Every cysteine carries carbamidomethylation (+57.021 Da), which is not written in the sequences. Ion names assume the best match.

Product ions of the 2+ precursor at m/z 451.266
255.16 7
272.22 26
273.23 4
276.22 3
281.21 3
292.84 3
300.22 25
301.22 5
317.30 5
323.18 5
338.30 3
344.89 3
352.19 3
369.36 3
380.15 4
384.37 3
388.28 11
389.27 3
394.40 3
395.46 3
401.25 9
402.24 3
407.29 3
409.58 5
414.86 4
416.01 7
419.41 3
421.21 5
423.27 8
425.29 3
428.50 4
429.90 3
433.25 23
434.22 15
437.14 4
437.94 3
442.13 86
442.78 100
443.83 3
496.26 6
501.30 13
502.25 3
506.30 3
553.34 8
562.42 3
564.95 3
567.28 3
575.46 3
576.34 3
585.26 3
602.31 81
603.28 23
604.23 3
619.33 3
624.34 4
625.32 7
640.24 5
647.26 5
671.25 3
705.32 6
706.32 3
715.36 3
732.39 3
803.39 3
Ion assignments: {"317.30": "y(3)", "388.28": "y(4)", "501.30": "y(5)", "602.31": "y(6)", "300.22": "b(2)", "401.25": "b(3)", "272.22": "a(2)", "442.13": "precursor-H2O^2+", "389.27": "y(4) isotope", "402.24": "b(3) isotope", "502.25": "y(5) isotope", "603.28": "y(6) isotope"}
Rank 1: WLTIAAAR, probability 98%
Mods: none | Calculated monoisotopic mass: 900.5181 Da | Cleavages seen: 4 of 7 | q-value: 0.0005 | Source protein: Importin N-terminal domain-containing protein (CHLRE_02g084650v5, A0A2K3E0S6) | Location: 1177-1184 | Species: Chlamydomonas reinhardtii

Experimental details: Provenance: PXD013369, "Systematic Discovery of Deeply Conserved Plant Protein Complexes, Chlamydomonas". Organism(s): Chlamydomonas reinhardtii. The sample: run type: fraction series; material: whole cells; fraction: 50. Proteolysis was carried out with trypsin. Acquired with CID fragmentation. Fragment masses are of low resolution, good to about 0.5 m/z.